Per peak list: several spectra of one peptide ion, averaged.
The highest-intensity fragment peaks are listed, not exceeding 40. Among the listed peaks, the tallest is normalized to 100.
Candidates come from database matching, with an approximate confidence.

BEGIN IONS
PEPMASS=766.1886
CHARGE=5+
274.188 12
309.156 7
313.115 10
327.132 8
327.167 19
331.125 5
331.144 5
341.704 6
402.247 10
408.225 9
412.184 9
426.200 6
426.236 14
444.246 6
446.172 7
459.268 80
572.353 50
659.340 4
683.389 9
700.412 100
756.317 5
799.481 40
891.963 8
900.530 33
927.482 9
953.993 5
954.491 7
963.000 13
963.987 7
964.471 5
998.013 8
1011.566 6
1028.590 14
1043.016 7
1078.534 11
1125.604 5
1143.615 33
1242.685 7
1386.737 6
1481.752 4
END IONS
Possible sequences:
1) AATTVNGGTVHFKGEVVNAAC[+57.0215]AVDAGSVDQTVQLGQVR (high)
Modifications: carbamidomethylation on C21 | Cleavages seen: 17 of 37
Peak annotations:
y_2	274.188
y_3	402.247
y_4	459.268
y_5	572.353
y_6	700.412
y_7	799.481
y_8	900.530
y_9	1028.590
y_10	1143.615
y_11	1242.685
y_13	1386.737
b_5	444.246
b_18++	891.963
b_19++	927.482
b_20++	963.000
b_21++	1043.016
b_22++	1078.534
y_6-NH3	683.389
y_9-NH3	1011.566
y_10-H2O	1125.604
b_4-H2O	327.167
b_5-H2O	426.236
b_20-H2O++	953.993
b_20-NH3++	954.491
internal-DAGS	331.125
internal-C[+57.0215]AV	331.144
internal-C[+57.0215]AVD	446.172

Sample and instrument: The sample material stems from Escherichia coli. Frag. method: HCD.